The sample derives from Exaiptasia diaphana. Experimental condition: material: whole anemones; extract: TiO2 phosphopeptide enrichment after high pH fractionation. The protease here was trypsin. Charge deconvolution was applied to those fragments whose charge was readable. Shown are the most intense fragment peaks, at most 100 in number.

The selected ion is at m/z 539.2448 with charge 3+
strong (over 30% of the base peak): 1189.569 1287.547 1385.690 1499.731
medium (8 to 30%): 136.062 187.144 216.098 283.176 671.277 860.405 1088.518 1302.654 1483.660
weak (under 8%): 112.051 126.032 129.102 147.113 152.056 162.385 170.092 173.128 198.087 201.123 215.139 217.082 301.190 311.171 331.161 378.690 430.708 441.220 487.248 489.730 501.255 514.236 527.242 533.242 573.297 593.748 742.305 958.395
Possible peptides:
* GGTLTDISEAGGKS[Phospho]DK	near certain, 99%
Modifications: phosphorylation on S14
Chemical formula: C62H107N18O30P
Calculated monoisotopic mass: 1614.7138 Da
Explained intensity: 67%
Source protein: SWI/SNF complex subunit SMARCC2 (A0A913YAN3)
Protein positions: 370-385
Protein's organism: Exaiptasia diaphana
Observed mass: 1614.713 Da
Matched peaks:
y1-H2O	129.102
y1	147.113
internal IS-CO	173.128
internal TL-CO	187.144
b3-H2O	198.087
internal IS	201.123
internal TL	215.139
b3	216.098
internal TD	217.082
b4-H2O	311.171
y3-H3PO4	331.161
y9-H3PO4²⁺	430.708
y10-H3PO4²⁺	487.248
b6-H2O	527.242
parent-H2O³⁺	533.242
y6-H3PO4	573.297
y11²⁺	593.748
y6	671.277
y7	742.305
y9-H3PO4	860.405
y9	958.395
y11-H3PO4	1088.518
y12-H3PO4	1189.569
y12	1287.547
y13-H3PO4	1302.654
y14-H2O	1483.660